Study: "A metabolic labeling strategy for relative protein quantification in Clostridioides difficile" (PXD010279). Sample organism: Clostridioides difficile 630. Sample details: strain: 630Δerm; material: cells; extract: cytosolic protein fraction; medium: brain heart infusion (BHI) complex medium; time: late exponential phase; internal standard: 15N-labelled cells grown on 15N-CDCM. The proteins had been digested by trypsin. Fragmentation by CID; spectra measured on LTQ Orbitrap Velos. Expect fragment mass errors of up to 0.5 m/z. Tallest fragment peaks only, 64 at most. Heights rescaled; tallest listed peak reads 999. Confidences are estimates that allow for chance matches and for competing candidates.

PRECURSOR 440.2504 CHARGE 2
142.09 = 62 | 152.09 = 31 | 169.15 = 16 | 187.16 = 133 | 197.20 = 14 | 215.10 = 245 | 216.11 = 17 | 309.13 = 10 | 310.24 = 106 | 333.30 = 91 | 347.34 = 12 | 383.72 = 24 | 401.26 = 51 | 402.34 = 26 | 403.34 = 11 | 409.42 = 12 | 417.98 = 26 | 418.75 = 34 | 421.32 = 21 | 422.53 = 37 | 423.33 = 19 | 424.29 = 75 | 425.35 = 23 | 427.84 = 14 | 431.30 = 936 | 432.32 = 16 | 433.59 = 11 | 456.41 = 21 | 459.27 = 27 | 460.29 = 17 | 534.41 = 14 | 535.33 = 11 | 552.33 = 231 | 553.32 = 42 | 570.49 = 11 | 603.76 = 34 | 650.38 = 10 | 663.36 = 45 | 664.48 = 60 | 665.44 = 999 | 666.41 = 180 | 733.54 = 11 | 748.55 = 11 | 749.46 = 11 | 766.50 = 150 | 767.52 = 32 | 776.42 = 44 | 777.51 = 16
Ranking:
1) LTIQNYK, 0.99
Chemical formula: C40H66N10O12
Monoisotopic mass: 878.4862 Da
Mass error: +0.1 ppm
Matched intensity: 80%
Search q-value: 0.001
Protein: Glycoside hydrolase 123 catalytic domain-containing protein (CD630_25470, Q182N4)
Measured neutral mass: 878.486 Da
Residues the ladder does not order: N5-K7
Ion assignments: a2+ (187.16) | b2+ (215.10) | y2+ or b3-H2O+ (310.24) | y5++ (333.30) | y6++ (383.72) | y3+ (424.29) | y3+ 13C (425.35) | precursor-H2O++ (431.30) | b4+ (456.41) | y4+ (552.33) | y5+ (665.44) | y5+ 13C (666.41) | y6+ (766.50) | y6+ 13C (767.52)